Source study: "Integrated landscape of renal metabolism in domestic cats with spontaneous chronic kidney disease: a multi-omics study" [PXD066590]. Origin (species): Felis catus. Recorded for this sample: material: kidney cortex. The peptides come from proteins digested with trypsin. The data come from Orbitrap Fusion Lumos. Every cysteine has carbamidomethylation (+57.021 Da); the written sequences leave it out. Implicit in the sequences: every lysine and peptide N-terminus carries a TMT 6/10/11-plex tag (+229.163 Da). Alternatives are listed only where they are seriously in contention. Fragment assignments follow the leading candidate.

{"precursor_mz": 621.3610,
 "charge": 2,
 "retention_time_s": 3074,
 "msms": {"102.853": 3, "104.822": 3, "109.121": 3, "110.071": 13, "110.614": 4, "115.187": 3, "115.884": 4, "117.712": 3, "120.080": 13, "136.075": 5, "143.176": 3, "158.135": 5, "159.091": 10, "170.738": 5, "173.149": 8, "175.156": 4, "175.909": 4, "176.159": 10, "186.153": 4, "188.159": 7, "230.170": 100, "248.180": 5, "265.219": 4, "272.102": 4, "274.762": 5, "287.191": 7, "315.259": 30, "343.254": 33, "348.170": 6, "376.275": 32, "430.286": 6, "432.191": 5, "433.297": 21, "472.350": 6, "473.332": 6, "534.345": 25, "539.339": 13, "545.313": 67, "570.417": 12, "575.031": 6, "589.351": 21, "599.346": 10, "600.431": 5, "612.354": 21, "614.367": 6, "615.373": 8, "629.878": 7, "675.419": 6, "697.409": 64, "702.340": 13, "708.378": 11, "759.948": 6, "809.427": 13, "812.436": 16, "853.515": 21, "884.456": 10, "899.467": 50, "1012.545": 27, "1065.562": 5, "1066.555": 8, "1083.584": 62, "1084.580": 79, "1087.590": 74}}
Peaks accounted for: Imm-Y at 136.08 | tag ion at 230.17 | a1 at 315.26 | b1 at 343.25 | y1 at 376.28 | b2 at 430.29 | y2 at 433.30 | y3 at 534.35 | b3 at 545.31 | precursor-H2O^2 at 612.35 | y4 at 697.41 | b4 at 708.38 | b5 at 809.43 | y5 at 812.44 | y6 at 899.47
Peptide call: LSDYTGK, secure
Elemental formula: C50[13C]8H94N10[15N]2O17; Share of listed intensity explained: 47%; Bonds covered: 6 of 6; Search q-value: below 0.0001; Protein match: Peroxiredoxin-2 (PRDX2, A0ABI8ARQ5); Location: 30-36